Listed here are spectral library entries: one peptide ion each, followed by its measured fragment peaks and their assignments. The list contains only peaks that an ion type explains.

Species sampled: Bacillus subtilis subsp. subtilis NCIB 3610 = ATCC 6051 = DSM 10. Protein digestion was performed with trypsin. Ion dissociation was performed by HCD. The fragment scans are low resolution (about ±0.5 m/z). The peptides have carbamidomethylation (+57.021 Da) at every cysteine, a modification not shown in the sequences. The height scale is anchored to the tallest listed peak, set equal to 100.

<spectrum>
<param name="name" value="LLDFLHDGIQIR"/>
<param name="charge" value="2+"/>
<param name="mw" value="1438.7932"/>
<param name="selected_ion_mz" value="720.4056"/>
<mz>838.4 586.5 607.4 701.4 342.2 419.8 476.3 702.3 951.4 664.0 227.2 489.2 549.9 461.2 839.4 1098.6 574.2 416.2 711.3</mz>
<intensity>100 81 63 63 62 59 42 34 34 30 28 28 26 24 24 14 13 12 12</intensity>
<annotation>"y7" "y5" "y10²⁺" "y6" "b3" "y7²⁺" "y8²⁺" "y6 M+1" "y8" "y11²⁺" "b2" "b4" "y9²⁺" "a4" "y7 M+1" "y9" "a5" "y3" "precursor-H2O²⁺"</annotation>
</spectrum>
Chance of being right: 0.99

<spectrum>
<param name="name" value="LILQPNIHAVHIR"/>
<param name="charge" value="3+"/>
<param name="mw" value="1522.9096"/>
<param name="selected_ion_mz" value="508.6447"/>
<mz>529.1 1056.5 227.1 1057.5 595.2 732.3 367.0 733.4 524.1 649.3 425.2 596.2</mz>
<intensity>100 23 20 18 16 14 9 8 7 6 6 5</intensity>
<annotation>"y9²⁺" "y9" "b2" "y9 M+1" "y5" "y6" "y6²⁺" "y6 M+1" "y4" "y11²⁺" "y3" "y5 M+1"</annotation>
</spectrum>
Chance of being right: 0.99